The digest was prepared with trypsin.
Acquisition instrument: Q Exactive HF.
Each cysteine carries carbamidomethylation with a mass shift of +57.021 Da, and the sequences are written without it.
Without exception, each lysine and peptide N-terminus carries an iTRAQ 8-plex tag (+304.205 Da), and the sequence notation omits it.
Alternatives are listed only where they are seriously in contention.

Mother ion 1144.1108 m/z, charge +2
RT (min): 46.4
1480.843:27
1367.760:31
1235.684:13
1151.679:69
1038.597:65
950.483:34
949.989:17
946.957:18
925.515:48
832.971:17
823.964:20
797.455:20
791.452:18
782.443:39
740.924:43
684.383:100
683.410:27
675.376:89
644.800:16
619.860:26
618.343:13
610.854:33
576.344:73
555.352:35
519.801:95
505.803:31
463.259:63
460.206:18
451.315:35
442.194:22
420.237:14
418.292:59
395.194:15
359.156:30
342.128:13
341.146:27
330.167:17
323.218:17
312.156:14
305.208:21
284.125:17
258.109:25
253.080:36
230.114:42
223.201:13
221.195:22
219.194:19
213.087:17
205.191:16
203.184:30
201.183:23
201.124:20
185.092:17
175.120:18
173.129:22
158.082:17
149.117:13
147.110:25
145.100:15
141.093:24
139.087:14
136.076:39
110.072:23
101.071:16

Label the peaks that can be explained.
imm(Q) 101.071
imm(H) 110.072
int(IS-CO) 173.129
int(IS) 201.124
int(TQ) 230.114
int(QE) 258.109
y3-H2O 330.167
int(TQE-H2O) 341.146
int(TQE) 359.156
b1 418.292
int(TTQE) 460.206
b2 555.352
b8-H2O(2+) 610.854
b8(2+) 619.860
b9-H2O(2+) 675.376
b3 683.410
b9(2+) 684.383
b10(2+) 740.924
b11-H2O(2+) 782.443
b11(2+) 791.452
b4 797.455
b12-H2O(2+) 832.971
b5 925.515
b6 1038.597
b7 1151.679
b9 1367.760
b10 1480.843

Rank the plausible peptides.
{"LHQNQIISELTTQETVE": "near certain, 99%"}

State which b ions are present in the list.
b1, b2, b3, b4, b5, b6, b7, b8, b9, b10 and b11.

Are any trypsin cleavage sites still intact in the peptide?
No missed cleavages.

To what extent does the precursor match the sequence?
The deviation from the calculated m/z of 1144.1078 is +2.6 ppm.

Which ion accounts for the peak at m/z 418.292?
The ion at m/z 418.292 is b1, corresponding to the first residue (L), charge 1+.